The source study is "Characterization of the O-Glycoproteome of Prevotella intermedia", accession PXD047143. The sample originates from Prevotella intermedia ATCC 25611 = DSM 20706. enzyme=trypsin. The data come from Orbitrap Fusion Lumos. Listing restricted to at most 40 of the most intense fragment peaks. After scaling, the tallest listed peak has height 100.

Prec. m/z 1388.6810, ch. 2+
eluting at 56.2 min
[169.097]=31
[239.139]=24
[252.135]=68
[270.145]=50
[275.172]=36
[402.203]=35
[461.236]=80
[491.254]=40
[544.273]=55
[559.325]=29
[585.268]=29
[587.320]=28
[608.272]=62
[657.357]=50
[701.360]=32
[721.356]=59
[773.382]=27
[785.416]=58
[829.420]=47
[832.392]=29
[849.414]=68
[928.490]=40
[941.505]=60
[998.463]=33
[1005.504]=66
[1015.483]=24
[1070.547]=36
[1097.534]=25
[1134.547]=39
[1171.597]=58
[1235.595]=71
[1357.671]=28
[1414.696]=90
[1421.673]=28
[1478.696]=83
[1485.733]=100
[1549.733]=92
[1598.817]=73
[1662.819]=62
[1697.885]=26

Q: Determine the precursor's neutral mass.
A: Computed: 2775.347 Da. Method: (m/z − 1.00728) × 2.

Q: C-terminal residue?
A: That is lysine (K).

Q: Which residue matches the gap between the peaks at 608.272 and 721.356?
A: The residue mass of leucine or isoleucine (L/I) is 113.084, which matches the gap of 113.084.

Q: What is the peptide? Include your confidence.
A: GEPATFGLNQVIAGWTEGVQLM[Oxidation]GEGAK [99%]

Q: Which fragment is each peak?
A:
- y(15)-CH4SO, 1485.733
- y(15), 1549.733
- y(14)-CH4SO, 1414.696
- y(14), 1478.696
- y(5), 461.236
- y(16)-CH4SO, 1598.817
- y(12), 1235.595
- int(PAT-H2O), 252.135
- y(8), 849.414
- y(10), 1005.504
- y(6), 608.272
- y(16), 1662.819
- y(10)-CH4SO, 941.505
- y(7), 721.356
- y(12)-CH4SO, 1171.597
- y(8)-CH4SO, 785.416
- y(6)-CH4SO, 544.273
- y(7)-CH4SO, 657.357
- int(PAT), 270.145
- y(11), 1134.547
- y(3), 275.172
- y(11)-CH4SO, 1070.547
- b(10)-NH3, 998.463
- int(PA), 169.097
- y(8)-NH3, 832.392
- b(6)-H2O, 585.268
- y(13)-CH4SO, 1357.671
- int(PATFGL), 587.320
- y(13), 1421.673
- b(8), 773.382
- y(17)-CH4SO, 1697.885
- b(11)-NH3, 1097.534
- b(10), 1015.483

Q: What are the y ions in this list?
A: y3, y5, y6, y7, y8, y10, y11, y12, y13, y14, y15 and y16.

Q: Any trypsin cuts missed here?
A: None were missed.